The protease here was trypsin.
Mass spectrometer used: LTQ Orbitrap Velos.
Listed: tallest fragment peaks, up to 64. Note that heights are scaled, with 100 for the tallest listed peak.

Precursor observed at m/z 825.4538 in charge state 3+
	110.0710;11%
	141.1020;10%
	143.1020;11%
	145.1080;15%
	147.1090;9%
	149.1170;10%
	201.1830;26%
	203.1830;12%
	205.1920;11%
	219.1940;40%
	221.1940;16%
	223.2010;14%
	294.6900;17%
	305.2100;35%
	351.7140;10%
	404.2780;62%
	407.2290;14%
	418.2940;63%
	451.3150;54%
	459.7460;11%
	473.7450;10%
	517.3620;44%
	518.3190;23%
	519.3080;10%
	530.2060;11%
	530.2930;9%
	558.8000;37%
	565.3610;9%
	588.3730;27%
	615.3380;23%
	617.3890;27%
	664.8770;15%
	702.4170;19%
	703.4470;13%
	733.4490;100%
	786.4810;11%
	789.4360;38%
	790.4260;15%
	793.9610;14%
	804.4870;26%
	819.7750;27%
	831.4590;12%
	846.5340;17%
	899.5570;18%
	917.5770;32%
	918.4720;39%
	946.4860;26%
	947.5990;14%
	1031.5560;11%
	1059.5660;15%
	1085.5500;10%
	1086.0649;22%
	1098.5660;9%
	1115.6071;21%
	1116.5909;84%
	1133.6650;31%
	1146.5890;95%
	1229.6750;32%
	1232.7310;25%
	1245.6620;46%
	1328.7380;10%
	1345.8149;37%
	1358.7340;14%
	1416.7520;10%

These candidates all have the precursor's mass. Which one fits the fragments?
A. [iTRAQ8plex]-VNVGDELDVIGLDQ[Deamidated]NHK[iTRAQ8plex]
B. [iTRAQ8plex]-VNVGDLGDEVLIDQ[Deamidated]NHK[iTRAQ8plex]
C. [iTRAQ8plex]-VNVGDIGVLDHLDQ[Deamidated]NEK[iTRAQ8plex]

A, which is [iTRAQ8plex]-VNVGDELDVIGLDQ[Deamidated]NHK[iTRAQ8plex].

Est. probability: 0.99
What each peak is: 110.0710 is H immonium | 294.6900 is y2^2 | 305.2100 is tag ion | 351.7140 is y3^2 | 404.2780 is b1 | 451.3150 is y1 | 473.7450 is y5^2 | 518.3190 is b2 | 530.2930 is y6^2 | 558.8000 is y7^2 | 588.3730 is y2 | 615.3380 is y8^2 | 617.3890 is b3 | 664.8770 is y9^2 | 702.4170 is y3 | 789.4360 is b5 | 819.7750 is precursor-NH3^3 | 831.4590 is y4 | 918.4720 is b6 | 946.4860 is y5 | 1031.5560 is b7 | 1059.5660 is y6 | 1098.5660 is y7-H2O | 1116.5909 is y7 | 1146.5890 is b8 | 1229.6750 is y8 | 1245.6620 is b9 | 1328.7380 is y9 | 1358.7340 is b10